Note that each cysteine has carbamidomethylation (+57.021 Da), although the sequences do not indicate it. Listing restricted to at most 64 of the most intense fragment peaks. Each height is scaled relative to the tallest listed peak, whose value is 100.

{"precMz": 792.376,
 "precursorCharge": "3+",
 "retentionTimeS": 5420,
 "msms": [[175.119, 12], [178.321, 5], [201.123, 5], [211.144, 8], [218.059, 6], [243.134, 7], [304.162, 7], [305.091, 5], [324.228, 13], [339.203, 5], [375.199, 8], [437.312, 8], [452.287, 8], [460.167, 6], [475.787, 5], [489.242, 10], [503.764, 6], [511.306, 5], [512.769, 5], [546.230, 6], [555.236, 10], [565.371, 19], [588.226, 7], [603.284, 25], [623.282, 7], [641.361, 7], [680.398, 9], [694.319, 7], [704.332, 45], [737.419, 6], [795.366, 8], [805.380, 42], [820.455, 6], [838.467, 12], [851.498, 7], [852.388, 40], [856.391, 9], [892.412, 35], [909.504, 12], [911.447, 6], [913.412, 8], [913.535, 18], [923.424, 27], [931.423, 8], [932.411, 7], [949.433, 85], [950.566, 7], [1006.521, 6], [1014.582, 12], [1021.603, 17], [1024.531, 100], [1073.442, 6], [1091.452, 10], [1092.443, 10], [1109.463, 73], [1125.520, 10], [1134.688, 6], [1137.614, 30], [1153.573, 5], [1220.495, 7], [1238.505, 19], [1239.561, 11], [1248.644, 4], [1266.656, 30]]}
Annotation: 175.119 y1, 211.144 b2, 218.059 int. CG, 243.134 int. IE, 304.162 y2, 305.091 int. CGS, 324.228 b3, 375.199 y3, 437.312 b4, 452.287 int. PLIQ, 489.242 y4, 546.230 y10-H2O++, 555.236 y10++, 565.371 b5, 603.284 y5, 680.398 b6, 704.332 y6, 737.419 b7, 805.380 y7, 820.455 b8-H2O, 838.467 b8, 892.412 y8, 909.504 b9, 931.423 y9-H2O, 932.411 y9-NH3, 949.433 y9, 1006.521 b10-H2O, 1024.531 b10, 1091.452 y10-H2O, 1092.443 y10-NH3, 1109.463 y10, 1137.614 b11, 1220.495 y11-H2O, 1238.505 y11, 1248.644 b12-H2O, 1266.656 b12
Candidate peptides:
#1 IPLIQN(deam)GTADIECGSTTNNAER (prob. 50%)
#2 IPLIQN(deam)GTADLECGSTTNNAER (prob. 50%)
Mass alone cannot separate the I and L versions.

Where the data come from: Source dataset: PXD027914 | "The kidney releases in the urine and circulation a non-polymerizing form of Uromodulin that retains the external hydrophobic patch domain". The sample: organism: Homo sapiens; method: Orbitrap Fusion Lumos, trypsin digest, EThcD. The protease here was trypsin. MS2 fragmentation method: HCD.